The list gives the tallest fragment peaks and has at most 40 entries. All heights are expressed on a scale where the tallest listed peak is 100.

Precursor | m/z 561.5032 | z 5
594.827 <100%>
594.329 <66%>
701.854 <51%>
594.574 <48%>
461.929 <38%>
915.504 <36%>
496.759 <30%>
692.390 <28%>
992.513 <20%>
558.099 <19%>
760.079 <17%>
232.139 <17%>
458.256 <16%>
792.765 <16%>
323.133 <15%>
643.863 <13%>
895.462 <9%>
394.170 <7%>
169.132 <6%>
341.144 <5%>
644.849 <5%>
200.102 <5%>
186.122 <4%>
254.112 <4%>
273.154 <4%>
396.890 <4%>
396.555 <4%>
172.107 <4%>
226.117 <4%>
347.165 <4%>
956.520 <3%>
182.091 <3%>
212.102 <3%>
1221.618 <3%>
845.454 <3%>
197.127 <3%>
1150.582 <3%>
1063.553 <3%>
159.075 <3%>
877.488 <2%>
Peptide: QAASAPPLRELGNDPVSGKPMVIKDGR
Reliability: 0.90
PTMs: none
Monoisotopic mass: 2802.4810 Da
Error: -0.5 ppm
Matched intensity: 56%
Bond coverage: 8 of 26
Protein's organism: Mycolicibacterium smegmatis
Observed mass: 2802.480 Da
Matched peaks: 232.139 (y2), 347.165 (y3), 915.504 (y8), 458.256 (y8++), 594.329 (y11++), 396.555 (y11+++), 643.863 (y12++), 692.390 (y13++), 461.929 (y13+++), 760.079 (y21+++), 200.102 (b2), 182.091 (b2-H2O), 254.112 (b3-NH3), 341.144 (b4-NH3), 701.854 (b14-H2O++), 172.107 (a2), 558.099 (precursor-NH3^5), 159.075 (int. AS), 169.132 (int. PV-CO), 186.122 (int. GK), 197.127 (int. PV), 273.154 (int. SGK), 396.890 (y11+++ iso1)

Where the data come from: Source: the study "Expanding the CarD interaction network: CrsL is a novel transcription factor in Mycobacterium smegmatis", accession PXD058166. This sample is of Mycolicibacterium smegmatis origin. Sample conditions: material: cells; genotype: CarD-FLAG; treatment: anhydrotetracycline induction; dose: 1 ng/mL anhydrotetracycline; time: exponential phase (6 h); medium: Middlebrook 7H9 with 0.2% glycerol and 0.05% Tween 80; extract: anti-FLAG immunoprecipitation eluate. Cleaved with trypsin. Recorded with HCD fragmentation (instrument: Orbitrap Fusion Lumos).